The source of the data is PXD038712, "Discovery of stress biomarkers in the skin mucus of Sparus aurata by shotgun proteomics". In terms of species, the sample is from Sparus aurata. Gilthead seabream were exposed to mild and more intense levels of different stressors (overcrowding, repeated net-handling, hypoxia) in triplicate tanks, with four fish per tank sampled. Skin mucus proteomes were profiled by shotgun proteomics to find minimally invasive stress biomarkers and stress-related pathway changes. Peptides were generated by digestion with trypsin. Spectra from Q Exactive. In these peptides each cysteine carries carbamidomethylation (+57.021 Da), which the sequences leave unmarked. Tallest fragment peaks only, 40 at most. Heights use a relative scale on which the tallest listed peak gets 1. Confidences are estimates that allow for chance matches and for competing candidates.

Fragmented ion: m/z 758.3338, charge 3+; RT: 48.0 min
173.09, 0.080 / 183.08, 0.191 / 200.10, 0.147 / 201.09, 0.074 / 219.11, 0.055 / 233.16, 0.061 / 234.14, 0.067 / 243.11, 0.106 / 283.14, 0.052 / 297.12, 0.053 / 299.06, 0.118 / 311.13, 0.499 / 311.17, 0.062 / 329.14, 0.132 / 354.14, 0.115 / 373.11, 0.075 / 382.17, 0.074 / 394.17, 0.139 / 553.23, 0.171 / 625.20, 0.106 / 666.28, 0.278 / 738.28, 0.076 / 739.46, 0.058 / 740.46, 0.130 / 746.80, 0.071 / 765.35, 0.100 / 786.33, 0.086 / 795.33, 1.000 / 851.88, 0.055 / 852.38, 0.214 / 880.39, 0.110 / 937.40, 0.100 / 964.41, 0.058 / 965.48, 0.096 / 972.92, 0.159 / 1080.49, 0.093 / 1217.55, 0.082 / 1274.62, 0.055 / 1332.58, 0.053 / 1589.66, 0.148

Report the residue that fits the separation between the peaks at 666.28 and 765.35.
A difference of 99.07 is observed; it matches valine (V), residue mass 99.07.

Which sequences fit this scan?
1. EAQANGLPCDHDLSVGSQCSK, 0.99

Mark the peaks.
234.14 y2; 394.17 y3; 666.28 y6; 765.35 y7; 852.38 y8; 1080.49 y10; 1217.55 y11; 1332.58 y12; 746.80 y13^2; 1589.66 y14; 795.33 y14^2; 851.88 y15^2; 880.39 y16^2; 937.40 y17^2; 972.92 y18^2; 201.09 b2; 329.14 b3; 786.33 y14-H2O^2; 964.41 y18-NH3^2; 183.08 b2-H2O; 311.13 b3-H2O; 382.17 b4-H2O; 553.23 b6-H2O; 173.09 a2; 200.10 internal-AQ; 243.11 internal-ANG; 373.11 internal-PCD; 625.20 internal-PCDHD; 738.28 internal-PCDHDL

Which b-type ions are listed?
b2 and b3.